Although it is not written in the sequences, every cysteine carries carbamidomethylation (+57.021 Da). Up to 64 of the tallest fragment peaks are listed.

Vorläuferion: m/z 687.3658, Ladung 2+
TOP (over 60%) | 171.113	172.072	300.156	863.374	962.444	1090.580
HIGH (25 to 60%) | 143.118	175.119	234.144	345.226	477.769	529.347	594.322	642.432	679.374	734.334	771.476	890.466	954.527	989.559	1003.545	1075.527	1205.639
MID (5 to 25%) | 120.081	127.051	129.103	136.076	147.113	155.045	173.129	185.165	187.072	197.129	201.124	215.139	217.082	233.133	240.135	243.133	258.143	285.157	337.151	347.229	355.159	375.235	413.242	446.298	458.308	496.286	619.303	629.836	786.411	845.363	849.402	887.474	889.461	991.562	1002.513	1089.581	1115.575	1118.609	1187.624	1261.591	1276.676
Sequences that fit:
1) GNISLNDDVVISK (strong)
Mods: none; Elemental formula: C58H100N16O22; Calculated mass: 1372.7198 Da; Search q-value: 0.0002; Taxon: Vibrio cholerae; Neutral mass: 1372.717 Da; Residues the ladder does not order: G1-N2, S4-L5, N6-V9
Explained peaks:
* 147.113 = y1
* 234.144 = y2
* 347.229 = y3
* 446.298 = y4
* 889.461 = y8
* 1089.581 = y10
* 172.072 = b2
* 285.157 = b3
* 129.103 = y1-H2O
* 155.045 = b2-NH3
* 355.159 = b4-NH3

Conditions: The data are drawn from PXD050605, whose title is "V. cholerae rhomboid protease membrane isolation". Organism(s): Vibrio cholerae O1 biovar El Tor str. N16961. The sample: strain: N16961; material: membrane fraction; fraction: gel band 10. The proteins were cleaved with trypsin. Mass spectrometer: Orbitrap Fusion Lumos.